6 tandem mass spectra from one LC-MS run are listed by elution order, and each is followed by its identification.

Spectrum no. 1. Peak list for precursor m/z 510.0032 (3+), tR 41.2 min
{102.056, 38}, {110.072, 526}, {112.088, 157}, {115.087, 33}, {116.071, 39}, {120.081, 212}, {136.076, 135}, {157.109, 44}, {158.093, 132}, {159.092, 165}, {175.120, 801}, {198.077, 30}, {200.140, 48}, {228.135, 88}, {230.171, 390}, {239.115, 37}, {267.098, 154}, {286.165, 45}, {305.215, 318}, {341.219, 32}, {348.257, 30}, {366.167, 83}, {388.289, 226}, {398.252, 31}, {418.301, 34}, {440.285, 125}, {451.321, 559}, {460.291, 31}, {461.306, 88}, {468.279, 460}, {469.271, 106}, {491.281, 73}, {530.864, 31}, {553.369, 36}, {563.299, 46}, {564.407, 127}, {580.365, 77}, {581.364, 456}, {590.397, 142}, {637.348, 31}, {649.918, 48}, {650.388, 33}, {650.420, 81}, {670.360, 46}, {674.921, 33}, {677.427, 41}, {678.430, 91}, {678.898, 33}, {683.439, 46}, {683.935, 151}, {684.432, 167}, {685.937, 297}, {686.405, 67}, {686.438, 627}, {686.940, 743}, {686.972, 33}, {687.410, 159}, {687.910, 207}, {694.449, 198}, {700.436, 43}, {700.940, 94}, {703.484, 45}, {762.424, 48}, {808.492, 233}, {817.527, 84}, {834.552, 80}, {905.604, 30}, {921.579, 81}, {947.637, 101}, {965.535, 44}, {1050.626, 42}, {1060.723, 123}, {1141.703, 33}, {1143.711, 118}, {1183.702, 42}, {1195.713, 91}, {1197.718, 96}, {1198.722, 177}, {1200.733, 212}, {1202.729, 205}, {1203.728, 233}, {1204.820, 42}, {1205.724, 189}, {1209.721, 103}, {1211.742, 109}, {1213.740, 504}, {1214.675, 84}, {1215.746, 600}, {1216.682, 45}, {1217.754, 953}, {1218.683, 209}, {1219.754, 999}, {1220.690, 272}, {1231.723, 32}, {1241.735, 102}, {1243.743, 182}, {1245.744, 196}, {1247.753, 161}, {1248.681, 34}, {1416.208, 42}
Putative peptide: (+304.21)-YIINLK(+304.21)R
P(correct): 0.85
Competing matches: (+304.21)-YILNIK(+304.21)R - 0.15
I/L variants: identical fragment masses.
Calculated mass: 1526.9794 Da | Cleavages seen: 6 of 6 | Order not fixed by the main ion series: none
Identified fragments (first sequence):
R-NH3 immonium: 112.09
Y immonium: 136.08
y1-H2O: 157.11
y1-NH3: 158.09
y1: 175.12
cleaved tag: 305.22
a1: 440.29
b1: 468.28
y6++: 530.86
a2: 553.37
b2: 581.36
y2-NH3: 590.40
b3: 694.45
y3-NH3: 703.48
b4: 808.49
y4-NH3: 817.53
y4: 834.55
b5: 921.58
y5: 947.64
y6: 1060.72

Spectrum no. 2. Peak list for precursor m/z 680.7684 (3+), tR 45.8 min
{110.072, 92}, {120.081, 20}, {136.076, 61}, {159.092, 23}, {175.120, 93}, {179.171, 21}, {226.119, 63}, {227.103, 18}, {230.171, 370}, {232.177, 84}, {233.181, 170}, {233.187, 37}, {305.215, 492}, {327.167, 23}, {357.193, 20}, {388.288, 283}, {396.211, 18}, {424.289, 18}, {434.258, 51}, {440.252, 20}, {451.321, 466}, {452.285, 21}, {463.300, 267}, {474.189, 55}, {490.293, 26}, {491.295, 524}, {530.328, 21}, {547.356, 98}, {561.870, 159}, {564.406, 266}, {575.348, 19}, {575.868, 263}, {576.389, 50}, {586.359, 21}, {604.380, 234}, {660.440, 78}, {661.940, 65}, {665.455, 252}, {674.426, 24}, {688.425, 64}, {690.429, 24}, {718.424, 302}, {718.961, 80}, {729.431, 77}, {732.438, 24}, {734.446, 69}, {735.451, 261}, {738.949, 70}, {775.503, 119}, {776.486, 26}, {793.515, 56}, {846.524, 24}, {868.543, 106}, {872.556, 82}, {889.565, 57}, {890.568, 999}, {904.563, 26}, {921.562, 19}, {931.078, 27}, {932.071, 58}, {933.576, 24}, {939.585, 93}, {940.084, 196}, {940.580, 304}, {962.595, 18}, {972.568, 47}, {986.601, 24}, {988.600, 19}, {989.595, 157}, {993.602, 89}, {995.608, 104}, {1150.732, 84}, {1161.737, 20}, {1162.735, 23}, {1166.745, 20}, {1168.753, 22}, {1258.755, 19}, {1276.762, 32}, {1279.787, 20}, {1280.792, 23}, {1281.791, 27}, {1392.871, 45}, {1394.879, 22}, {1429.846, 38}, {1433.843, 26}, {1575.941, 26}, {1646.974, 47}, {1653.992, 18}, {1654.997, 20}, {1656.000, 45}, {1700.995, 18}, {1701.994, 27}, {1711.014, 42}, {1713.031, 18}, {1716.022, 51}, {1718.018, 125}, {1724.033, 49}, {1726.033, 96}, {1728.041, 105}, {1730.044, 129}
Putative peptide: (+304.21)-WINK(+304.21)PQTLK(+304.21)
P(correct): 0.99
Competing matches: none
Calculated mass: 2039.2713 Da | Cleavages seen: 8 of 8 | Protein match: Telomerase protein component 1 (Tep1, P97499) | Order not fixed by the main ion series: none
Identified fragments:
W immonium: 159.09
int PQ: 226.12
cleaved tag: 305.22
int PQT: 327.17
int PQTL: 440.25
y1: 451.32
a1: 463.30
b1: 491.30
int NK(+304.21): 547.36
y2: 564.41
b4++: 575.87
a2: 576.39
b2: 604.38
int INK(+304.21): 660.44
y6++: 661.94
y3: 665.46
b6++: 688.43
a3: 690.43
b3: 718.42
y7++: 718.96
b7++: 738.95
y8++: 775.50
y4-NH3: 776.49
y4: 793.52
y5-H2O: 872.56
y5: 890.57
b4: 1150.73

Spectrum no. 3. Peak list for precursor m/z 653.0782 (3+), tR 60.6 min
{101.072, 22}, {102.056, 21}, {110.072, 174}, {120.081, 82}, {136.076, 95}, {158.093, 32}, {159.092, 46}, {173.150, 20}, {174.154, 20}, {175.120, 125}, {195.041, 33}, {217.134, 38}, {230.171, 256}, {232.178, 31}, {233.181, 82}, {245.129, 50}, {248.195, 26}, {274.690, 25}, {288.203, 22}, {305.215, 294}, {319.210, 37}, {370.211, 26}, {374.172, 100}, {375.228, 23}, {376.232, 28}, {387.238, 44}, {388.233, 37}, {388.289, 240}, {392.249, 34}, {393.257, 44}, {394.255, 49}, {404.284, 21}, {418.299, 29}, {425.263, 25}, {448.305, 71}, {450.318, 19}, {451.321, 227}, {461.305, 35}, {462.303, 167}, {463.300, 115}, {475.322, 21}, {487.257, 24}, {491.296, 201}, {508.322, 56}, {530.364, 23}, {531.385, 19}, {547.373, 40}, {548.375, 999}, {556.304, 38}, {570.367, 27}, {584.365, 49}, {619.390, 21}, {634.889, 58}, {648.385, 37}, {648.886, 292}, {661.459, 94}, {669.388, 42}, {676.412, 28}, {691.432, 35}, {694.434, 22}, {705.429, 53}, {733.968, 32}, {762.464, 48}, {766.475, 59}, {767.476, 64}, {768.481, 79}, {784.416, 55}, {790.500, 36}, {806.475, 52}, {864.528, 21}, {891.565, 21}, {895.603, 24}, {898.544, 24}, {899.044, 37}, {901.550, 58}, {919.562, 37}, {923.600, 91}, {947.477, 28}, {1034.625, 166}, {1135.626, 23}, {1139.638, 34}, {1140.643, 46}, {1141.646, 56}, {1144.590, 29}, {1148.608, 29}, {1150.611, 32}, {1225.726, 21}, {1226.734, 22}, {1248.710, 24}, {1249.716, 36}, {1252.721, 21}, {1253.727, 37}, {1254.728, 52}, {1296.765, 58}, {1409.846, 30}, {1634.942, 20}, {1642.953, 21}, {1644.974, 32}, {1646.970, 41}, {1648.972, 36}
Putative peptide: (+304.21)-WK(+304.21)PFEIPK(+304.21)
P(correct): 0.99
Competing matches: none
Calculated mass: 1956.2018 Da | Cleavages seen: 6 of 7 | Protein match: Homogentisate 1,2-dioxygenase (Hgd, O09173) | Order not fixed by the main ion series: P3-F4
Identified fragments:
E immonium: 102.06
F immonium: 120.08
W immonium: 159.09
int PF-CO: 217.13
int PF: 245.13
y2++: 274.69
cleaved tag: 305.22
int PFE: 374.17
y4-NH3++: 387.24
y1: 451.32
b2++: 462.30
a1: 463.30
int PFEI: 487.26
b1: 491.30
y2-H2O: 530.36
y2: 548.38
b4++: 584.37
b5++: 648.89
y3: 661.46
b6++: 705.43
y7++: 733.97
y4: 790.50
int K(+304.21)PFE: 806.48
a2: 895.60
y5-H2O: 919.56
b2: 923.60
y6: 1034.63
b5: 1296.77
b6: 1409.85

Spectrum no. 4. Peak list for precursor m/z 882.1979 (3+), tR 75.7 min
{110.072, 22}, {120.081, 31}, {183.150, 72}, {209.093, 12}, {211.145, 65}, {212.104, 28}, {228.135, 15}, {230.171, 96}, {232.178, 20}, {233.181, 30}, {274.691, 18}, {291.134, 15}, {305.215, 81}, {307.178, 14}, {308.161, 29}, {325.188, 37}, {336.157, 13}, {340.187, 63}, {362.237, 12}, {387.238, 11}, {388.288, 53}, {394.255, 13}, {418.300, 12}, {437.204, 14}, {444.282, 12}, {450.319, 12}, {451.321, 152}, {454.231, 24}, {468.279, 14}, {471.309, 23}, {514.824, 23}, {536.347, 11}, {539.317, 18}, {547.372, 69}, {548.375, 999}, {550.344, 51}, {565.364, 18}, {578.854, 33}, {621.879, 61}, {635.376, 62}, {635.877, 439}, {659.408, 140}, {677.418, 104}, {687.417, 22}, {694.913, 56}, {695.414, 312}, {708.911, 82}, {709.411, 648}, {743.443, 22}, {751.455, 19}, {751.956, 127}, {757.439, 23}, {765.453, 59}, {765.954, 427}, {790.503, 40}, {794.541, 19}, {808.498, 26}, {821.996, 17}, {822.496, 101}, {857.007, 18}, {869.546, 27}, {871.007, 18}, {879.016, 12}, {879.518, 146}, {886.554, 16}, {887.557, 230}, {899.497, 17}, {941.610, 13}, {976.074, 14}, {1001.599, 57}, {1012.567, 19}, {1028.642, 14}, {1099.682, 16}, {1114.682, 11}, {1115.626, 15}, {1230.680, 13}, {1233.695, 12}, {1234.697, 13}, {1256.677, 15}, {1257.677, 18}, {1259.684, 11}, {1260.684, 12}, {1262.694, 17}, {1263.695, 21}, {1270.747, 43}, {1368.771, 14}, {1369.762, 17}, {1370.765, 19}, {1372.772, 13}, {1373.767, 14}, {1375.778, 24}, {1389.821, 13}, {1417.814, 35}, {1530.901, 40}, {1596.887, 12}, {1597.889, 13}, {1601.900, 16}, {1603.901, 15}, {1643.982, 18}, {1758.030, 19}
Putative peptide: (+304.21)-GK(+304.21)FSAGNFLINPLEPK(+304.21)
P(correct): 0.99
Competing matches: none
Calculated mass: 2643.5570 Da | Cleavages seen: 15 of 15 | Protein match: SRSF protein kinase 1 (Srpk1, O70551) | Order not fixed by the main ion series: none
Identified fragments:
F immonium: 120.08
int PL-CO: 183.15
int PL: 211.15
int NP: 212.10
int IN: 228.14
y2++: 274.69
cleaved tag: 305.22
int INP: 325.19
int PLE: 340.19
b1: 362.24
y4-NH3++: 387.24
y5++: 444.28
y1: 451.32
int NPLE: 454.23
b3++: 471.31
b4++: 514.82
y2: 548.38
b5++: 550.34
b6++: 578.85
b7++: 635.88
y3-H2O: 659.41
y3: 677.42
b8++: 709.41
b9-NH3++: 757.44
b9++: 765.95
y4: 790.50
b2: 794.54
b10++: 822.50
y5-H2O: 869.55
b11-NH3++: 871.01
b11++: 879.52
y5: 887.56
b3: 941.61
b13-NH3++: 976.07
y6: 1001.60
b4: 1028.64
b5: 1099.68
y7: 1114.68
b7: 1270.75
a8: 1389.82
b8: 1417.81
b9: 1530.90
b10: 1643.98
b11: 1758.03

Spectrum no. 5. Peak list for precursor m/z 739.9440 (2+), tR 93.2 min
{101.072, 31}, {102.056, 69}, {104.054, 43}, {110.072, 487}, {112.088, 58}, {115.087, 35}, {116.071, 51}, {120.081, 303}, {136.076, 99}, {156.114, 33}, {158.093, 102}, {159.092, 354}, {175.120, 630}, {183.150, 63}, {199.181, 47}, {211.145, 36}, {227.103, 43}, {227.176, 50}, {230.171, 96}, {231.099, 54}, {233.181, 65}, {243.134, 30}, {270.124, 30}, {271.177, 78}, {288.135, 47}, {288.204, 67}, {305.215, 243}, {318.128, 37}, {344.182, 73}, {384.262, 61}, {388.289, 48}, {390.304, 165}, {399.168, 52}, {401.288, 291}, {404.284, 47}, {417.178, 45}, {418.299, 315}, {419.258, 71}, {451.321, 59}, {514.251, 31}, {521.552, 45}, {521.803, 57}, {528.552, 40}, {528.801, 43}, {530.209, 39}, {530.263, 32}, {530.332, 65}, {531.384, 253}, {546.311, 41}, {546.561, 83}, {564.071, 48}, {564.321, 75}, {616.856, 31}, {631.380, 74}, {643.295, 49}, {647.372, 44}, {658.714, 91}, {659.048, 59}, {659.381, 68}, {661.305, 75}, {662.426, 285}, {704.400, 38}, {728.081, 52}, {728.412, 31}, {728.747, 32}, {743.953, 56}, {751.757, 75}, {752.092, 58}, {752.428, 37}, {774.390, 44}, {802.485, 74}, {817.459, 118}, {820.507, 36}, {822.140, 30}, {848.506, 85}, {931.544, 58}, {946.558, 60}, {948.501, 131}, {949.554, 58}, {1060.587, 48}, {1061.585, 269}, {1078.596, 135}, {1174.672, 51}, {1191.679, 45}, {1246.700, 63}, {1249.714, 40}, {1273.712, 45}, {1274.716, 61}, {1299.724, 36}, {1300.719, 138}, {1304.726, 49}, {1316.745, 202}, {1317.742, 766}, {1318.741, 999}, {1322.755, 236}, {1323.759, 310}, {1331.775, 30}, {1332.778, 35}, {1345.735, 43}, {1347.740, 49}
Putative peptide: (+304.21)-ILMWTELIR
P(correct): 0.99
Competing matches: none
Calculated mass: 1477.8651 Da | Cleavages seen: 8 of 8 | Protein match: NADH dehydrogenase [ubiquinone] iron-sulfur protein 8, mitochondrial (Ndufs8, Q8K3J1) | Order not fixed by the main ion series: none
Identified fragments:
E immonium: 102.06
M immonium: 104.05
R-NH3 immonium: 112.09
y1-NH3: 158.09
W immonium: 159.09
y1: 175.12
y2-NH3: 271.18
y2: 288.20
cleaved tag: 305.22
int TEL: 344.18
y3-NH3: 384.26
a1: 390.30
int WTE-H2O: 399.17
y3: 401.29
int WTE: 417.18
b1: 418.30
int WTEL: 530.26
y4: 530.33
b2: 531.38
y5: 631.38
b3: 662.43
y6: 817.46
a4: 820.51
b4: 848.51
b5-H2O: 931.54
y7: 948.50
b5: 949.55
b6-H2O: 1060.59
y8: 1061.59
b6: 1078.60
b7: 1191.68

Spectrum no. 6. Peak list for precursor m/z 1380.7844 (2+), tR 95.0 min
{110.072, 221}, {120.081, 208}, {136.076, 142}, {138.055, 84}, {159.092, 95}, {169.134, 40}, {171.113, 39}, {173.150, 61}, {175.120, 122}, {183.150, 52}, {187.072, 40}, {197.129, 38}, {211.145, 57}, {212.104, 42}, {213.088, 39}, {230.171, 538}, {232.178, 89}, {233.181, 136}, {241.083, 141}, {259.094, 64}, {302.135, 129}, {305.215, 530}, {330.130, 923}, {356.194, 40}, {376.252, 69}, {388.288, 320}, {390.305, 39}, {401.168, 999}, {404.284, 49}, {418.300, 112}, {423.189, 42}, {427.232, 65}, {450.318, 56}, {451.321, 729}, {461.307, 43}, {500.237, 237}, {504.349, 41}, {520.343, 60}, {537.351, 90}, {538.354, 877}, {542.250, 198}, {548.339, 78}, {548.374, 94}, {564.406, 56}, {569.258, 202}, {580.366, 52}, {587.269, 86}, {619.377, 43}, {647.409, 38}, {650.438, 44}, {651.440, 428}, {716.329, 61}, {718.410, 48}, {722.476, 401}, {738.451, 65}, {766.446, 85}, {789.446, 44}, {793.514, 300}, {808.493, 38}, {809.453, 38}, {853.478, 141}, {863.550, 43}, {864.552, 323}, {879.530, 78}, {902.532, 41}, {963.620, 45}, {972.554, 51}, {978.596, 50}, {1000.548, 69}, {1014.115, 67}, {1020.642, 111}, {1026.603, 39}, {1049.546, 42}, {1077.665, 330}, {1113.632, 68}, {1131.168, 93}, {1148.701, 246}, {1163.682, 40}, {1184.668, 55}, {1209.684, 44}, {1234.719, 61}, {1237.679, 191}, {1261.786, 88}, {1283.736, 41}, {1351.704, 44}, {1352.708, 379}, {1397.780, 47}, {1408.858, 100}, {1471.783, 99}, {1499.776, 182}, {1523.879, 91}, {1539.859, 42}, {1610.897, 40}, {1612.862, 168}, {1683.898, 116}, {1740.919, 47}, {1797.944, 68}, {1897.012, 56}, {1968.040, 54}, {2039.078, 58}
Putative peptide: (+42.01)-TDAAVSFAK(+304.21)DFLAGGVAAAISK(+304.21)
P(correct): 0.99
Competing matches: none
Calculated mass: 2759.5355 Da | Cleavages seen: 20 of 21 | Protein match: ADP/ATP translocase 2 (Slc25a5, P51881) | Order not fixed by the main ion series: T1-D2
Identified fragments:
F immonium: 120.08
int AV: 171.11
int DA: 187.07
b2-H2O: 241.08
b2: 259.09
a3: 302.14
cleaved tag: 305.22
b3: 330.13
b4: 401.17
y1: 451.32
b5: 500.24
int AK(+304.21): 504.35
y2-H2O: 520.34
y2: 538.35
int K(+304.21)D: 548.34
b6-H2O: 569.26
b6: 587.27
int AK(+304.21)D: 619.38
y3: 651.44
b7-H2O: 716.33
y4: 722.48
int SFAK(+304.21): 738.45
int FAK(+304.21)D: 766.45
y5: 793.51
int K(+304.21)DFL: 808.49
y6: 864.55
y7: 963.62
y14++: 978.60
y15++: 1014.12
y8: 1020.64
y9: 1077.67
y17++: 1131.17
y10: 1148.70
a9: 1209.68
b9: 1237.68
y11: 1261.79
b10: 1352.71
y12: 1408.86
a11: 1471.78
b11: 1499.78
y13: 1523.88
b12: 1612.86
b13: 1683.90
b14: 1740.92
b15: 1797.94
b16: 1897.01
b17: 1968.04
b18: 2039.08

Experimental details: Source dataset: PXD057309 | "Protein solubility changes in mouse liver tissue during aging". Taxonomy: Mus musculus. Conditions of this sample: run type: fraction series; material: liver; fraction: 22. The enzyme used for digestion was trypsin. The instrument was Orbitrap Exploris 480, and the fragmentation method was HCD.